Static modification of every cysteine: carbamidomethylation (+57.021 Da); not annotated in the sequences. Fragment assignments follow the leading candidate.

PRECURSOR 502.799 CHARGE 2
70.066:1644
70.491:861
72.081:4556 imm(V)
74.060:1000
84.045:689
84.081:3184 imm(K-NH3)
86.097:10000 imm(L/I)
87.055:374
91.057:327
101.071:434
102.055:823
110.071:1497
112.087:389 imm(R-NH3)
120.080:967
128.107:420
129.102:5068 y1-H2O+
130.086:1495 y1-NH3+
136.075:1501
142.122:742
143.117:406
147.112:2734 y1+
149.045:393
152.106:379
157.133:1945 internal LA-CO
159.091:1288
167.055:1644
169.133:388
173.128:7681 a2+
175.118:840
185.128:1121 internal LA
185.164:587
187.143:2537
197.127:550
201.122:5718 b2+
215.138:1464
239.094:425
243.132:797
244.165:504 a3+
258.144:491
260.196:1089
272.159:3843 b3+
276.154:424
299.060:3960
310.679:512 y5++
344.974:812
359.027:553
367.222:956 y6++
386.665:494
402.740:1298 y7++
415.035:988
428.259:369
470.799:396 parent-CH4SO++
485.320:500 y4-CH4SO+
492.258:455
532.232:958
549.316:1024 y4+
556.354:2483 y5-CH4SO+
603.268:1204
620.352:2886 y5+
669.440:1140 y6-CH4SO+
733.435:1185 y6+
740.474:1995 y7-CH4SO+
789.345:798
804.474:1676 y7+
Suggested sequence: SLAIAVM[Oxidation]RK
Est. probability: 0.99
Chemical formula: C43H81N13O12S
Calculated mass: 1003.5848 Da
Explained intensity: 64%
Bond coverage: 5 of 8

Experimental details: Sample conditions: organism: Homo sapiens; material: dental calculus (archaeological). The digestion used trypsin. Acquisition: HCD on Q Exactive Plus.